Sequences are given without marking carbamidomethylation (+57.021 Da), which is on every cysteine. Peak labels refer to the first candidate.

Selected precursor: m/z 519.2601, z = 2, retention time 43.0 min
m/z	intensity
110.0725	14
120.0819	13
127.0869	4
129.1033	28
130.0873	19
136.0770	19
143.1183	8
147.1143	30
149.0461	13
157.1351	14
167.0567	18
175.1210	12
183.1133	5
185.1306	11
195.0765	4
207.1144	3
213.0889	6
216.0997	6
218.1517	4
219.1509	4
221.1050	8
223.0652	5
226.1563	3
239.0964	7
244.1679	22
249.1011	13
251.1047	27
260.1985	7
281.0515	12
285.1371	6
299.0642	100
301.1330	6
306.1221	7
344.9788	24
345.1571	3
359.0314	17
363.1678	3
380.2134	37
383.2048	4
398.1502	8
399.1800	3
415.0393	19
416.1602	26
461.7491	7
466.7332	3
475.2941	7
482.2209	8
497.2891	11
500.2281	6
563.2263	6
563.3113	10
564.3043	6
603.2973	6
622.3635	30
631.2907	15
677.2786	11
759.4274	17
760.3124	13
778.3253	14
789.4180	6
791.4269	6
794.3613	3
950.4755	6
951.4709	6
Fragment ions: y1 +K (147.1143); y2 +L (260.1985); y4 +NT (475.2941); y5 +F (622.3635); y6 +H (759.4274); y6^2+ (380.2134); y7^2+ +Y (461.7491); b3 +DYH (416.1602); b4 +F (563.2263); b5 +N (677.2786); b6 +T (778.3253); y1-H2O (129.1033); y1-NH3 (130.0873); b3-H2O (398.1502); b6-H2O (760.3124); a2 (251.1047); internal FNT-H2O (345.1571); internal FNT (363.1678); internal HFN (399.1800); internal HFNT (500.2281); immonium H (110.0725); immonium F (120.0819); immonium Y (136.0770)
Suggested sequence: DYHFNTLK (confidence 0.99)
Modified residues: none | Precursor error: +7.6 ppm | Explained intensity: 44% | Backbone bonds with an ion: 7 of 7 | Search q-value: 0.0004 | Order not shown by the fragments: none

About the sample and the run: enzyme=trypsin. Acquisition: HCD on Orbitrap Fusion Lumos.